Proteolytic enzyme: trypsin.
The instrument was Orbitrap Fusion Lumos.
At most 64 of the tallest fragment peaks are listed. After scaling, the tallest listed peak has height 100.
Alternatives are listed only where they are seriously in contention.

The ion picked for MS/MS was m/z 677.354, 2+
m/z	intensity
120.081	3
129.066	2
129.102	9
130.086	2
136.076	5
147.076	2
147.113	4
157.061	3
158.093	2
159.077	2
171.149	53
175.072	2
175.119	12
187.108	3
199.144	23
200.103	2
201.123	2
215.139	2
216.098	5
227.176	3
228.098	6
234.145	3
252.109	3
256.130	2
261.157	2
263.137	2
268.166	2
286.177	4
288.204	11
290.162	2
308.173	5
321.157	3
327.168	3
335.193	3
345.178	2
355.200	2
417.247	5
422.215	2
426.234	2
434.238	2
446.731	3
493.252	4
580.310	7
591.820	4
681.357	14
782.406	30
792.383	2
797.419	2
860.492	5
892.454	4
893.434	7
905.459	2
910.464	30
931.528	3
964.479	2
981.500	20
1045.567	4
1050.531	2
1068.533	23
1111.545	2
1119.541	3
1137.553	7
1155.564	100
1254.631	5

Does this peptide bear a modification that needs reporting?
No modifications to list.

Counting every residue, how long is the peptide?
Number of residues: 12.

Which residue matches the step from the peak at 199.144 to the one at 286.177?
That is a gap of 87.033, so it matches serine (S) (residue mass 87.032).

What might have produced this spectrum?
VVSSAQTTYELR
Reliability: 0.99

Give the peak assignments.
ion	m/z
y10	1155.564
a2	171.149
y7	910.464
y6	782.406
b2	199.144
y9	1068.533
y8	981.500
y5	681.357
y1	175.119
y2	288.204
y10-H2O	1137.553
y4	580.310
y7-NH3	893.434
imm. Y	136.076
y3	417.247
y11	1254.631
b3	286.177
y7-H2O	892.454
int. SS-H2O	157.061
int. VS	187.108
y7-H2O^2+	446.731
y9-H2O	1050.531
int. AQ	200.103
b4-H2O	355.200
int. SS	175.072
int. VSSA	345.178
int. SS-CO	147.076
y8-NH3	964.479
b3-H2O	268.166
b5-H2O	426.234
int. SA	159.077
y1-NH3	158.093